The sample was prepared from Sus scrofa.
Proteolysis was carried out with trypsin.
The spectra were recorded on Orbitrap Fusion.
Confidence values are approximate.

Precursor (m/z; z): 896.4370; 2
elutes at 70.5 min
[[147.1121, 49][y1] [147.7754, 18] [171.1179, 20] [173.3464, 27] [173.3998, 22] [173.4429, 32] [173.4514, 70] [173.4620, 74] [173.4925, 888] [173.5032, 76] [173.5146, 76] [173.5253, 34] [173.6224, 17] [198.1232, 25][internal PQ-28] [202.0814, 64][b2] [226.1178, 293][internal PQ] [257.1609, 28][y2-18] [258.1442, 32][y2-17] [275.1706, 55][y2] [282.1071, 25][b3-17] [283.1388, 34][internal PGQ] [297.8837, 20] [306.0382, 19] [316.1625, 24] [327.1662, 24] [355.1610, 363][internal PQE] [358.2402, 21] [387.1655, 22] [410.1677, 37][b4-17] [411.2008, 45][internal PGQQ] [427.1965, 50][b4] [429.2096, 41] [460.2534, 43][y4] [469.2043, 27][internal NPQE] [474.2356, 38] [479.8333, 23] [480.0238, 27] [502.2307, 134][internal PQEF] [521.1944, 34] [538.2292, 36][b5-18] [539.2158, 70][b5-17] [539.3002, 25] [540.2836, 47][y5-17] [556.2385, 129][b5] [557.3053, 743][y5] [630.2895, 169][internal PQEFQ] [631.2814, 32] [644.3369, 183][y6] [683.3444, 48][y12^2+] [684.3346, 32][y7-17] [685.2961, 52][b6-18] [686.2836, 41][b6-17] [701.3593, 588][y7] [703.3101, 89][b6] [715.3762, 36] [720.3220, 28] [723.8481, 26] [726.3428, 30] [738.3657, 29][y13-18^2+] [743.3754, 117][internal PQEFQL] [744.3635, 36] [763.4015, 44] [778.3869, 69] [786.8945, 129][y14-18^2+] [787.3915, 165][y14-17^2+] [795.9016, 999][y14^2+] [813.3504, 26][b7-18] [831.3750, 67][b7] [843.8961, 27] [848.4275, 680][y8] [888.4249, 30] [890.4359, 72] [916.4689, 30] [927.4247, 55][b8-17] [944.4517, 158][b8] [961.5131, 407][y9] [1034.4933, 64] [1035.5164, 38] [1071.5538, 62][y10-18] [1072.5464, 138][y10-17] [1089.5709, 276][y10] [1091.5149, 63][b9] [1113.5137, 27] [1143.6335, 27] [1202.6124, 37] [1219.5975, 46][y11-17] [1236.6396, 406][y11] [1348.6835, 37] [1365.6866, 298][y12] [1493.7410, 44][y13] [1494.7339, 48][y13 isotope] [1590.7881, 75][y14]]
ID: SNPQEFQLFGSPGQQK, probability 0.99
Calculated monoisotopic mass: 1790.8588 Da
Intensity explained: 77%
Order not fixed by the main ion series: S1-N2, G13-Q14